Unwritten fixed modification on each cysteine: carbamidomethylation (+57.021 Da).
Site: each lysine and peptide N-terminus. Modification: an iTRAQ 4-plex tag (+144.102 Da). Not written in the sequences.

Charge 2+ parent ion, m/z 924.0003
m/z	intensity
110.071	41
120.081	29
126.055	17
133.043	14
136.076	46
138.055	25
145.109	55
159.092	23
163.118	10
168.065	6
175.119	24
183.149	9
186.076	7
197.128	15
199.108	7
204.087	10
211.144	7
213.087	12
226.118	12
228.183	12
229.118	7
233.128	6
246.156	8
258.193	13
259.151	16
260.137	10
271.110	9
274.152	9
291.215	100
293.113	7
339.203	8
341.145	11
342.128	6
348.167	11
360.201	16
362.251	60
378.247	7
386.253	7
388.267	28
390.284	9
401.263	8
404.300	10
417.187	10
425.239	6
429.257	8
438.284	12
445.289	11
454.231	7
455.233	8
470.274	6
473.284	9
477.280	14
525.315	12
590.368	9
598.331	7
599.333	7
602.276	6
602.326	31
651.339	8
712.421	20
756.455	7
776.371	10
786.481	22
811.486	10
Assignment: NTLEWCLPVIDAK, very high, 99%
PTMs: only the fixed ones; Elemental formula: C78[13C]6H135N19[15N]2O23S; Error: -2.3 ppm; Intensity explained: 39%; Source protein: Coatomer subunit delta (Arcn1, Q5XJY5); Position in protein: 436-448; Stretches of unproven order: W5-L7, P8-V9
Peak assignments:
y(1) 291.215
y(2) 362.251
y(3) 477.280
y(4) 590.368
y(6) 786.481
b(1) 259.151
b(2) 360.201
b(3) 473.284
b(4) 602.326
a(3) 445.289
int(PVID) 425.239
imm C(cam) 133.043
imm W 159.092
intact tag 145.109

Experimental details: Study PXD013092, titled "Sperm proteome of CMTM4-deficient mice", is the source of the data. Sampled organism(s): Mus musculus. Experimental condition: material: sperm; itraq mix: Cmtm4 knockout and wild type. The sample was digested using trypsin. Recorded on Q Exactive.